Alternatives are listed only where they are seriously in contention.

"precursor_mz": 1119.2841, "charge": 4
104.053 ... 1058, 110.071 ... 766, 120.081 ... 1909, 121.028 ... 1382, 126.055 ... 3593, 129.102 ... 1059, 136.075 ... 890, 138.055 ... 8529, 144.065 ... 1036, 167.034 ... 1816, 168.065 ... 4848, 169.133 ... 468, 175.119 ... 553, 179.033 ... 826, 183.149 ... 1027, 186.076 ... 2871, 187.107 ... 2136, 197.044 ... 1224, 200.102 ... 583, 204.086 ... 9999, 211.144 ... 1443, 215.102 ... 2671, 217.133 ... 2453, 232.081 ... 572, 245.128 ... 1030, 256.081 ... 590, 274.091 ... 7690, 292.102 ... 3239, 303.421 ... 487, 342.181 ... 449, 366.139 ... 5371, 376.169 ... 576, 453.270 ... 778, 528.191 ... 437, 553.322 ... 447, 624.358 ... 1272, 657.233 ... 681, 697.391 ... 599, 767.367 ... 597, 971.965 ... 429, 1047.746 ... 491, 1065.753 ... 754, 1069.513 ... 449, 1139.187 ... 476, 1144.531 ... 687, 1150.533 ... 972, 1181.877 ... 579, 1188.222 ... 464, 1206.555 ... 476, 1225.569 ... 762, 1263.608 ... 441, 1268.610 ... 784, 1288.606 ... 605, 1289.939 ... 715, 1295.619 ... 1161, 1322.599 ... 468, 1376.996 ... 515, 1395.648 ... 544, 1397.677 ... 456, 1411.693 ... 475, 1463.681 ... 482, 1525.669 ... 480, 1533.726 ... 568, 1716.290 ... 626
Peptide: N(deam)VMPFPLLEPFNFHDVFQPFYDMIHQAQQAMDAHLQR picked at isotope +1 (confidence 0.85)
Mods: deamidation on N1
Formula: C206H294N52O55S3
Matched intensity: 18%
Annotated peaks: [(175.119, "y1+"), (553.322, "y4+"), (624.358, "y5+"), (1069.513, "y9+"), (1268.610, "y11+"), (1533.726, "y13+"), (767.367, "y13++"), (1150.533, "y19++"), (1463.681, "y24++"), (1716.290, "y28++"), (1144.531, "y28+++"), (215.102, "b2+"), (187.107, "a2+"), (104.053, "imm. M"), (110.071, "imm. H"), (120.081, "imm. F"), (136.075, "imm. Y")]

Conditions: The proteins had been digested by trypsin. Spectrometer: Q Exactive HF-X.